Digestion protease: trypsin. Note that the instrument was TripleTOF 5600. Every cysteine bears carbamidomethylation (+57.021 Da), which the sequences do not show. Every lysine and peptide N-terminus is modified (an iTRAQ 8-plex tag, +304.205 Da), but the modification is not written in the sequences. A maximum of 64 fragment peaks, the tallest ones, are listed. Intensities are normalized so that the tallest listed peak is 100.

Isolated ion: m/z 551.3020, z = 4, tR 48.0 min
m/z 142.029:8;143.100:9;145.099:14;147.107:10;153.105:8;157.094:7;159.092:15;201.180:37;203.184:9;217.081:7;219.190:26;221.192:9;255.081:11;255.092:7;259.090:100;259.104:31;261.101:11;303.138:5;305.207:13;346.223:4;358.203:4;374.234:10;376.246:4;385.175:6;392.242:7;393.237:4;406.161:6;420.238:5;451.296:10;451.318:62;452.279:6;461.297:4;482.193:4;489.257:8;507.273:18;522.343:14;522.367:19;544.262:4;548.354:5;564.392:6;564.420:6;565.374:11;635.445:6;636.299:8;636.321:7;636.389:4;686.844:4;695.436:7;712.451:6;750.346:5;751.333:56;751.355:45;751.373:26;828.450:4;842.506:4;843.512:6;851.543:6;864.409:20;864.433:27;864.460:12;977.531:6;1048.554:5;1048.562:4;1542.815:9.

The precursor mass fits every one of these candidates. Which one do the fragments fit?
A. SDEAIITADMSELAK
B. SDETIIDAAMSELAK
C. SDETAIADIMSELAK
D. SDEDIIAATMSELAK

Choice D (SDEDIIAATMSELAK).

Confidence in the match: very high
Annotated peaks: 451.318 y1, 635.445 y3, 392.242 b1, 507.273 b2, 636.321 b3, 751.333 b4, 864.433 b5, 1048.554 b7, 374.234 y4-NH3++, 489.257 b2-H2O